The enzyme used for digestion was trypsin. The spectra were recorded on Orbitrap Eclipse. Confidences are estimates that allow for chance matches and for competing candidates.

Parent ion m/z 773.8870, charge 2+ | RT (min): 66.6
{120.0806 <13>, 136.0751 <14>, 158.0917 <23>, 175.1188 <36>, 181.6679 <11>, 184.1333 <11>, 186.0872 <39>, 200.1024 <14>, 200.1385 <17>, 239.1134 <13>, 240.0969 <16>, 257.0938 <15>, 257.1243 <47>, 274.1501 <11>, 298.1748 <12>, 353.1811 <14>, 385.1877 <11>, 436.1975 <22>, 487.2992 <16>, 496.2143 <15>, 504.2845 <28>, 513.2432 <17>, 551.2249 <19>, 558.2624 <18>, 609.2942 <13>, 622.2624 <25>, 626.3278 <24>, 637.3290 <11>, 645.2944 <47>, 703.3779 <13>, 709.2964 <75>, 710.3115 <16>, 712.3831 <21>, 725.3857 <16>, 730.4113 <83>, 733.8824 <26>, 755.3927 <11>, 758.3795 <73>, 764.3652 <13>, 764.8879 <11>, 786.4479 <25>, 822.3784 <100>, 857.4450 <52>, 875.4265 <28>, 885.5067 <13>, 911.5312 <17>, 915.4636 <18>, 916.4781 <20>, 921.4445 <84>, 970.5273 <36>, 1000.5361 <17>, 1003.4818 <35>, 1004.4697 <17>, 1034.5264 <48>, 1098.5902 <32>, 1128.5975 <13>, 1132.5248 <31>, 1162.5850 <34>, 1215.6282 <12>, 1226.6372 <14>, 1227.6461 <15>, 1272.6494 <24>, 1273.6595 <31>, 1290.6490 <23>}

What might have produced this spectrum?
NAAQQLVLSADNM[Oxidation]R
Match probability: 0.99

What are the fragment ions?
175.1188 y1; 436.1975 y3; 551.2249 y4; 622.2624 y5; 709.2964 y6; 822.3784 y7; 921.4445 y8; 1034.5264 y9; 1162.5850 y10; 1290.6490 y11; 186.0872 b2; 257.1243 b3; 385.1877 b4; 513.2432 b5; 626.3278 b6; 725.3857 b7; 558.2624 y5-CH4SO; 645.2944 y6-CH4SO; 758.3795 y7-CH4SO; 857.4450 y8-CH4SO; 970.5273 y9-CH4SO; 1098.5902 y10-CH4SO; 1272.6494 y11-H2O; 239.1134 b3-H2O; 240.0969 b3-NH3; 496.2143 b5-NH3; 609.2942 b6-NH3; 158.0917 a2; 764.8879 precursor-H2O^2; 200.1024 internal-AQ; 1273.6595 y11-H2O iso1

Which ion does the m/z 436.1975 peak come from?
The peak at m/z 436.1975 belongs to y3, i.e. the last 3 residues (NMR), charge 1+.

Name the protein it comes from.
ESX-1 secretion-associated protein EspB (espB, P9WJD9), residues 44 to 57.

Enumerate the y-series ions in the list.
y1, y3, y4, y5, y6, y7, y8, y9, y10 and y11.

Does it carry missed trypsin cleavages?
Count: 0.